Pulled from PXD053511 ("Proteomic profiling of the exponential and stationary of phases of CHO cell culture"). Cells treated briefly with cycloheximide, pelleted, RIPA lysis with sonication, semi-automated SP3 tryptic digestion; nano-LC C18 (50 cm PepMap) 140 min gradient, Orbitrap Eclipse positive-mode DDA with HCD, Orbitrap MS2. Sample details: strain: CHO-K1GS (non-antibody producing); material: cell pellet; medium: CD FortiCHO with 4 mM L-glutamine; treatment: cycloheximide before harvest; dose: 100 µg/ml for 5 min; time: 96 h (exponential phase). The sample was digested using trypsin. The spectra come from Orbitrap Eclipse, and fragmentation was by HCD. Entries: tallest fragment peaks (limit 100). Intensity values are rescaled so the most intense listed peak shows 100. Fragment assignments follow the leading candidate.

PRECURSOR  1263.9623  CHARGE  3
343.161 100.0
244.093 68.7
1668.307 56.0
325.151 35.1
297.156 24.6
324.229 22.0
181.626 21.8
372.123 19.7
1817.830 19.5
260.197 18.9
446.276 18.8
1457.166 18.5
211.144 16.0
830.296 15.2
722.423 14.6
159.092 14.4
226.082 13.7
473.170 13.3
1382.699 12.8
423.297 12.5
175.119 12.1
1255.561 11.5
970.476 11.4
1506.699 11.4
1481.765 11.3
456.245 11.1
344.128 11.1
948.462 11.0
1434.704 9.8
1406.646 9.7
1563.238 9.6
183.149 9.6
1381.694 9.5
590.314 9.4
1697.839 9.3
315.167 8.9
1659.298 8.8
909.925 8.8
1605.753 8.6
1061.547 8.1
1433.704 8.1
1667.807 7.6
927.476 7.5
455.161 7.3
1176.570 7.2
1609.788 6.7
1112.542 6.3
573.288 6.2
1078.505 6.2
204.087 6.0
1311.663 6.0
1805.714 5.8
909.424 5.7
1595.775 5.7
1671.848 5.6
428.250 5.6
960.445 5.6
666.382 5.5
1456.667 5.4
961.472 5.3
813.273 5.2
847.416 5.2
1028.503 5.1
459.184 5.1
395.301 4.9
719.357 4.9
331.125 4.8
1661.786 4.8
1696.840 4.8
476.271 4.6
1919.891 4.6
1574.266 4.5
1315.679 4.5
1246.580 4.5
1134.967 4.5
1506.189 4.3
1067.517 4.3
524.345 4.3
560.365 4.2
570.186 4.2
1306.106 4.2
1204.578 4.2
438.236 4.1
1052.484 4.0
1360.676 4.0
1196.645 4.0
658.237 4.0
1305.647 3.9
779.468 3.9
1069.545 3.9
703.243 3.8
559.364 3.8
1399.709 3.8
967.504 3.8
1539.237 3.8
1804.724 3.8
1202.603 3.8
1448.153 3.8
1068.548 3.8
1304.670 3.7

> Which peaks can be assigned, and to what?
y2 +LK	260.20
y4 +SE	476.27
y5 +N	590.31
y6 +E	719.36
y7 +Q	847.42
y8 +T	948.46
y9 +I	1061.55
y10 +D	1176.57
y11 +K	1304.67
y12 +E	1433.70
y14 +GD	1605.75
y16 +PD	1817.83
y16^2	909.42
y21^2	1204.58
y26^2	1456.67
y27^2 +V	1506.19
y30^2 +PLL	1667.81
b2 +EN	244.09
b3 +V	343.16
b4 +I	456.25
b6 +PL	666.38
b7 +L	779.47
y5-NH3	573.29
y26-NH3^2	1448.15
y30-NH3^2	1659.30
b2-H2O	226.08
b3-H2O	325.15
b4-H2O	438.24
a3	315.17
a4	428.25
internal IP-CO	183.15
internal IP	211.14
internal IPL	324.23
internal SDQ	331.13
internal VIPL	423.30
internal QENS	459.18
internal PLLVT	524.35
y16^2 iso1	909.93
y12 iso1	1434.70
y27^2 iso1	1506.70

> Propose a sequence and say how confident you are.
ENVIPLLVTSNSDQFLTTPDGDEKDITQENSELK
Match confidence: very strong
Lower-ranked matches: nothing close

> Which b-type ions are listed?
b2, b3, b4, b6 and b7.

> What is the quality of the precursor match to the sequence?
The deviation from the calculated m/z of 1263.9566 is +4.5 ppm.

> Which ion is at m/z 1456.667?
The m/z 1456.667 peak is y26^2, meaning the last 26 residues (TSNSDQFLTTPDGDEKDITQENSELK), charge 2+.